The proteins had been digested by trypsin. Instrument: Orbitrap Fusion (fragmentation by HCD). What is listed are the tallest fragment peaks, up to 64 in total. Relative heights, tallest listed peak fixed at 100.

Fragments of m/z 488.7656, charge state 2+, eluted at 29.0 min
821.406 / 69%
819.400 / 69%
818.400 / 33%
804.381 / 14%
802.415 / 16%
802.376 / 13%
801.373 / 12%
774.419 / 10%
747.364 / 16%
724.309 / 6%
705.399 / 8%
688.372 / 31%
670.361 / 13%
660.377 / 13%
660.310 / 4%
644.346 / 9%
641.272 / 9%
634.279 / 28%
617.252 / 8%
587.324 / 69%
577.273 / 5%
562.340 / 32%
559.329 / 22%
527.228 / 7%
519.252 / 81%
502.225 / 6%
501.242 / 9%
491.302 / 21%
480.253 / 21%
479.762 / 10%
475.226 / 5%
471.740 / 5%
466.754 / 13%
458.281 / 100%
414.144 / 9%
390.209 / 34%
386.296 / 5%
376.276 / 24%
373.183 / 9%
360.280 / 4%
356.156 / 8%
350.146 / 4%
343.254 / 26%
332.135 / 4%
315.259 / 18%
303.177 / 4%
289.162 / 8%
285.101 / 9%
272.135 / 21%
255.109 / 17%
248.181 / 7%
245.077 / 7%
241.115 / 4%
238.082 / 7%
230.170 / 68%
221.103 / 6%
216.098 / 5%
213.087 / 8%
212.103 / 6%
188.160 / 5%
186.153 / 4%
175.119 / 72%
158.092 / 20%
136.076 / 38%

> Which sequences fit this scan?
1. [TMT6plex]-IDESGAR 0.90

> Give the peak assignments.
m/z 175.119: y1
m/z 303.177: y3
m/z 390.209: y4
m/z 519.252: y5
m/z 634.279: y6
m/z 343.254: b1
m/z 458.281: b2
m/z 587.324: b3
m/z 802.415: b6
m/z 158.092: y1-17
m/z 373.183: y4-17
m/z 501.242: y5-18
m/z 502.225: y5-17
m/z 617.252: y6-17
m/z 315.259: a1
m/z 559.329: a3
m/z 774.419: a6
m/z 479.762: precursor-18^2
m/z 480.253: precursor-17^2
m/z 216.098: internal-SGA
m/z 245.077: internal-DE
m/z 230.170: whole tag

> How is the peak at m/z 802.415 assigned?
Identity of m/z 802.415: b6 - the first 6 residues (IDESGA), charge 1+.